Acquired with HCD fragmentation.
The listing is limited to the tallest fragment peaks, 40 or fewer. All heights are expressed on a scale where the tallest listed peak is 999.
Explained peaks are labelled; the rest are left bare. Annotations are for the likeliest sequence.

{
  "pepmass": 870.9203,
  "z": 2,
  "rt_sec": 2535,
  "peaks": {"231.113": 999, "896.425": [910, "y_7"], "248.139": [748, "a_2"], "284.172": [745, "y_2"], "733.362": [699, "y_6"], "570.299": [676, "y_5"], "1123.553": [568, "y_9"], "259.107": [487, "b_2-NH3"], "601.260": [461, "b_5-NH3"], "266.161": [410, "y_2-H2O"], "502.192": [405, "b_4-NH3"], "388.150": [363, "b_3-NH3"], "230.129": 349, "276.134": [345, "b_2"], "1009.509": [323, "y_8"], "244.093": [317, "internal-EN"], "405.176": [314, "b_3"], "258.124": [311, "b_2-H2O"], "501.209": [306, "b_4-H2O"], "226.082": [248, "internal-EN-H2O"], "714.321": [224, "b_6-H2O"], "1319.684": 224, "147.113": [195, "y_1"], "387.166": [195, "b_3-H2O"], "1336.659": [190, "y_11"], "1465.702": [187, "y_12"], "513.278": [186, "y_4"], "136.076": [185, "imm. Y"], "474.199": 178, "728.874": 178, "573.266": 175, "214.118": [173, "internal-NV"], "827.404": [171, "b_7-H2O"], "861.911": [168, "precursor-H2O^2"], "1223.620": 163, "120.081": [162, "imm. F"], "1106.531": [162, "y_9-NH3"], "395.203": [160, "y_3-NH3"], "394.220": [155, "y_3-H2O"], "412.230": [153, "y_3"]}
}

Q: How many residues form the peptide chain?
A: The peptide is 14 residues long.

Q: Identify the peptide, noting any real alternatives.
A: QFENVNIYYGTQHK
Certainty: very strong
Other candidates: -

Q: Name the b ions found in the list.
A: b2 and b3.